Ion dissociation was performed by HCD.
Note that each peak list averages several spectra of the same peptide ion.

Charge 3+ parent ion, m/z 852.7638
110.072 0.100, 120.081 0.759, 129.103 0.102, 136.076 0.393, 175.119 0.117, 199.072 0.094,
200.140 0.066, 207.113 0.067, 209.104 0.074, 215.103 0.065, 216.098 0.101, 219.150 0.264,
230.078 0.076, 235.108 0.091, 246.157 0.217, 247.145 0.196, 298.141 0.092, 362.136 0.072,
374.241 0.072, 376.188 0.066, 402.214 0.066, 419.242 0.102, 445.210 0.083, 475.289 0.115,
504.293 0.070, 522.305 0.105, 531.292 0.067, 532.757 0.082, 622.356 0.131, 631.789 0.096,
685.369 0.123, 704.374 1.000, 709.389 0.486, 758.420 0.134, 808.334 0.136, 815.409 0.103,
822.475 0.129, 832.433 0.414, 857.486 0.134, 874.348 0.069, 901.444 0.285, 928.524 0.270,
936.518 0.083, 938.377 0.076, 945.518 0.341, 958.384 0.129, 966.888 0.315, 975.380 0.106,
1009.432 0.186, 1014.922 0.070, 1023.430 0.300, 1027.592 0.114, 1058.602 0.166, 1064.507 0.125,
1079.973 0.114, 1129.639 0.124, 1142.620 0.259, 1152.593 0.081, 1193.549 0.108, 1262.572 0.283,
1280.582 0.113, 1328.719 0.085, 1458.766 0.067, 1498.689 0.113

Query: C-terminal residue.
That is arginine (R).

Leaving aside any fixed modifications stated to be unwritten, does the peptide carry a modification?
No modification to report.

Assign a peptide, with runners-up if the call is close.
HALSIYTDYESFALLQPTSPFR (confident)

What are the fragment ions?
{"H immonium": 110.072, "F immonium": 120.081, "Y immonium": 136.076, "y1": 175.119, "internal SF-CO": 207.113, "b2": 209.104, "internal SF": 235.108, "y3-NH3": 402.214, "y3": 419.242, "b5-H2O": 504.293, "b5": 522.305, "b9(2+)": 532.757, "b11-H2O(2+)": 631.789, "b6": 685.369, "y6": 704.374, "y7-NH3": 815.409, "y7": 832.433, "b8": 901.444, "y8": 945.518, "y9": 1058.602, "b9": 1064.507, "y10": 1129.639, "b10": 1193.549, "b11-H2O": 1262.572, "b11": 1280.582, "b13": 1498.689}